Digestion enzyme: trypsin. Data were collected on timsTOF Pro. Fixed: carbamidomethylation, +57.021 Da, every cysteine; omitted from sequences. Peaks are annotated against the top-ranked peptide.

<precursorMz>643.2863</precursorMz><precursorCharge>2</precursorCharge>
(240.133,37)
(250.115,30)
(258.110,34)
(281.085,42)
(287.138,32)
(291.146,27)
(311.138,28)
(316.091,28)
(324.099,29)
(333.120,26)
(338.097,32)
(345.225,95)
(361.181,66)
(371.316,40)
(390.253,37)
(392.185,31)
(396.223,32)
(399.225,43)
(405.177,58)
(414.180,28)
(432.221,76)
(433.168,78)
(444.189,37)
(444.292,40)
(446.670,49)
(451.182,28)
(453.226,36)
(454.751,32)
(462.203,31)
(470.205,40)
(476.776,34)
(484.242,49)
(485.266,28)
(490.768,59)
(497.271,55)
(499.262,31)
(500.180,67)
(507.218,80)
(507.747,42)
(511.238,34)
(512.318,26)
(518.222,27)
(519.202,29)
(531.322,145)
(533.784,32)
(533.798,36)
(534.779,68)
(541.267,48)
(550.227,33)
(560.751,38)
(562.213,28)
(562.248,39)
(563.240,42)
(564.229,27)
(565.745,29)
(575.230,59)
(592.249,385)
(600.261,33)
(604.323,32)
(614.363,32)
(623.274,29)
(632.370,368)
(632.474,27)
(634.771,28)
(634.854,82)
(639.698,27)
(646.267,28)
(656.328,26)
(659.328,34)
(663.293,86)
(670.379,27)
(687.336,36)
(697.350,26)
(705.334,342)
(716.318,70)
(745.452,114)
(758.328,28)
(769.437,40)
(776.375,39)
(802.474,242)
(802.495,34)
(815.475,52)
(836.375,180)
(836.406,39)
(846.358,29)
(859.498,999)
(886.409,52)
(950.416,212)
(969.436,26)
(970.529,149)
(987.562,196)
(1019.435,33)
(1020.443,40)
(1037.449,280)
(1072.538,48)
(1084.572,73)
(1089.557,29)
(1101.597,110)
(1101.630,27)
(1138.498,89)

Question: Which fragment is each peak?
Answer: 361.181 is y(3) +ADR, 432.221 is y(4) +A, 592.249 is y(5) +C, 705.334 is y(6) +L, 836.375 is y(7) +M, 950.416 is y(8) +N, 1037.449 is y(9) +S, 1138.498 is y(10) +T, 575.230 is y(5)-17, 1019.435 is y(9)-18, 560.751 is y(10)-18^2, 433.168 is b(4)-17, 634.771 is precursor-17^2, 258.110 is internal AAD, 333.120 is internal SNM, 519.202 is internal NMLC, 1020.443 is y(9)-18 isotope

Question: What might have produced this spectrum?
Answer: FTSNMLCAADR, probability 0.99

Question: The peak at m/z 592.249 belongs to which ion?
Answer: The annotation at m/z 592.249 is y(5), which stands for the last 5 residues (CAADR), charge 1+.

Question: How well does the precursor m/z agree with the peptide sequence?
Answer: The mass error is -0.8 ppm, as the calculated m/z is 643.2868.